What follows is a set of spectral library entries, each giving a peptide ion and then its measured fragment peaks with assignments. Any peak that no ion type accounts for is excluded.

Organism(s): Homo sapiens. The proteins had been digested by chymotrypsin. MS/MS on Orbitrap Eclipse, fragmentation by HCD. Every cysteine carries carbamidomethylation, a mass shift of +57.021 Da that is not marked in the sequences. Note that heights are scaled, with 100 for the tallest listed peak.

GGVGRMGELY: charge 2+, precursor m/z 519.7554
136.076 <27.8>[immonium Y] 182.081 <42.6>[y1] 295.166 <9.0>[y2]
427.242 <4.3>[b5] 615.305 <4.3>[b7] 716.352 <15.4>[a8]
744.346 <100.0>[b8] 825.393 <24.7>[y7] 829.434 <22.4>[a9]
857.429 <37.2>[b9]
Probability correct: 99%